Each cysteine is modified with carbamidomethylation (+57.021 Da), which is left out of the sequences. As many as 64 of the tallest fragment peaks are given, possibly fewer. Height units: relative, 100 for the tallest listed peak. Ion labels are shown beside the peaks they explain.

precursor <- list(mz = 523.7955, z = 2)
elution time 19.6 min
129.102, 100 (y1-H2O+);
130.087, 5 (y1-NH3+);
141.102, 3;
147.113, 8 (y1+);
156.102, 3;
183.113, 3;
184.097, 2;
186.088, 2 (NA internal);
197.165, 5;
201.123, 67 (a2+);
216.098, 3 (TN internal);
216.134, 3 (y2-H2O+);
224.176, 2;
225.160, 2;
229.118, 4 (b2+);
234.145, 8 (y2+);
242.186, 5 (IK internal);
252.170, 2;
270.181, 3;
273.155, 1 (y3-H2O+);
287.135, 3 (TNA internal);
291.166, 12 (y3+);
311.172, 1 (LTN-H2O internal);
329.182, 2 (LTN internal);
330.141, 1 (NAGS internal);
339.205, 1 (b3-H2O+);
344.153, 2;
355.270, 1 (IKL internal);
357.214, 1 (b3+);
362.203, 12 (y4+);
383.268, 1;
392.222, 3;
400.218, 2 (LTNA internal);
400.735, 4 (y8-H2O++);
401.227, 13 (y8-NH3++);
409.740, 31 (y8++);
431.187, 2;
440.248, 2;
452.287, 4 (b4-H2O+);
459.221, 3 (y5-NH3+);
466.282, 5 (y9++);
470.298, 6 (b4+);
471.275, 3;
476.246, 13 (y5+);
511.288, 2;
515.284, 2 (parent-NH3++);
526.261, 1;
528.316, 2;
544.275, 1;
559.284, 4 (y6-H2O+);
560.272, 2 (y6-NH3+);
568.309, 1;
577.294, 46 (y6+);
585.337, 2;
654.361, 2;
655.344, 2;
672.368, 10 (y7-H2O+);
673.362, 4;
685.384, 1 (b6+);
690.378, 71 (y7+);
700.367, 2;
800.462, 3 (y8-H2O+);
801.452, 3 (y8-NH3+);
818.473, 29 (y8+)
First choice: DIKLTNAGSK
ID confidence: secure, 99%
Runners-up: none
Calculated mass: 1045.5768 Da
Intensity explained: 90%
Cleavages seen: 9 of 9
Residues whose order the peaks leave open: none

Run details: Sample conditions: run type: standard. Fragmentation was done with HCD. Origin: chemical peptide synthesis.